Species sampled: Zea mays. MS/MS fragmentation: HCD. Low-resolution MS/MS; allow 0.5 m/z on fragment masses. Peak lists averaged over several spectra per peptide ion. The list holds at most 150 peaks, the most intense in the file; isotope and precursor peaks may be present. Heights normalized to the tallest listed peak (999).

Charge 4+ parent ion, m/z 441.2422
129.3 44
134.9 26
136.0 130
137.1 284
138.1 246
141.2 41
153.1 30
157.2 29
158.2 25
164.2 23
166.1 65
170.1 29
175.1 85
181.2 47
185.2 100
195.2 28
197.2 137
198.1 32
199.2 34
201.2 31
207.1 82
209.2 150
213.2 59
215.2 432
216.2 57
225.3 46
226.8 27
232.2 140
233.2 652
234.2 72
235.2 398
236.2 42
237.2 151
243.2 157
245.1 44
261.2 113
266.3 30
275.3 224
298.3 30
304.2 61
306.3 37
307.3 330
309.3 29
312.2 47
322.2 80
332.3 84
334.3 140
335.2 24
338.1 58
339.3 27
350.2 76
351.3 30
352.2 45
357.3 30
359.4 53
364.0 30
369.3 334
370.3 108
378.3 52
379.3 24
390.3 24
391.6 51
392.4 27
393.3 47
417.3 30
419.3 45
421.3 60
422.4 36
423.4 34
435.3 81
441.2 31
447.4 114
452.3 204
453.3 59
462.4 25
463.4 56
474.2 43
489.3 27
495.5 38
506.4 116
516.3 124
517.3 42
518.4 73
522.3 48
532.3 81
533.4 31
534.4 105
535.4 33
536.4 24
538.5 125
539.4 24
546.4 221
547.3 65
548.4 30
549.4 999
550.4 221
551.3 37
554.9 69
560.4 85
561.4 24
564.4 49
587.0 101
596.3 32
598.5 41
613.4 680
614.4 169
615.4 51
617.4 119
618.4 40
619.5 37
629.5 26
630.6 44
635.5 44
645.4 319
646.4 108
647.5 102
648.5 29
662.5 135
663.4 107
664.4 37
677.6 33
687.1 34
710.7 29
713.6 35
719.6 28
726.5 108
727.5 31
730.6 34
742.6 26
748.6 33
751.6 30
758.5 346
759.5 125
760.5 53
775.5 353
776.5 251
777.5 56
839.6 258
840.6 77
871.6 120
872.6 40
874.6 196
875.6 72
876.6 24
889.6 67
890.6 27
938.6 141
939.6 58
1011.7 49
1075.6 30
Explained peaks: y1 +R 175.1; y2 +G 232.2; y3 +H 369.3; y3^2 185.2; y4 +M(+15.99) 516.3; y5 +P 613.4; y5^2 307.3; y6 +I 726.5; y7 +L 839.6; y8 +V 938.6; y9 +H 1075.6; y9^2 538.5; y10^2 +P 587.0; b2 +FL 261.2; b3 +E 390.3; y2-NH3 215.2; b2-H2O 243.2; a2 233.2; y3+i 370.3; y4+i 517.3; y5+i 614.4; y6+i 727.5; y7+i 840.6; y8+i 939.6
Top candidate: FLELSPHVLIPM(+15.99)HGR 99%
Modifications: oxidation on M12; Explained intensity: 30%; Bonds covered: 12 of 14; Residues whose order the peaks leave open: F1-L2, L4-S5